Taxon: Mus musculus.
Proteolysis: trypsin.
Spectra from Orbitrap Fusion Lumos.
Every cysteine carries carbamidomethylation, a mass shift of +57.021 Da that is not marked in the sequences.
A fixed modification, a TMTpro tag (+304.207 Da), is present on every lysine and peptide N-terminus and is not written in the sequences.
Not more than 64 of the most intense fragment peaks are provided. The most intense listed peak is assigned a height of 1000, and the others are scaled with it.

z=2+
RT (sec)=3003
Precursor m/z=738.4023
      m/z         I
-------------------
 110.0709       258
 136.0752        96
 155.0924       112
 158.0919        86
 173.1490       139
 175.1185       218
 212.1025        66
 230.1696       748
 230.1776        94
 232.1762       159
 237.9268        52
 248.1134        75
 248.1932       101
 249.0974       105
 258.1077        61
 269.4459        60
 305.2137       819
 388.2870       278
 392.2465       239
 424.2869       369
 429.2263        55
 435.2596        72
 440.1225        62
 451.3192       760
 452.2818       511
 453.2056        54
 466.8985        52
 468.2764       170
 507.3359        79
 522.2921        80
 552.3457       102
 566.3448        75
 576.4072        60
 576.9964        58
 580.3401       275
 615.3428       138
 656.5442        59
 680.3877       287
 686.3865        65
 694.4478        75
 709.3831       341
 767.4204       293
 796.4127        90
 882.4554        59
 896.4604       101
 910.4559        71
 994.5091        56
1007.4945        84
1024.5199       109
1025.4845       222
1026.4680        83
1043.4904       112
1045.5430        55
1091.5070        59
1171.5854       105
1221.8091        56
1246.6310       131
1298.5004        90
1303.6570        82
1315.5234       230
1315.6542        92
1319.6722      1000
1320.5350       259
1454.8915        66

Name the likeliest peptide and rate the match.
#1 FQESNDK	firm

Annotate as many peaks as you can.
305.21 = cleaved tag | 424.29 = a1 | 451.32 = y1 | 452.28 = b1 | 552.35 = a2 | 566.34 = y2 | 580.34 = b2 | 680.39 = y3 | 709.38 = b3 | 767.42 = y4 | 796.41 = b4 | 882.46 = a5 | 896.46 = y5 | 910.46 = b5 | 1024.52 = y6 | 1025.48 = b6

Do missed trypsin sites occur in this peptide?
No missed sites.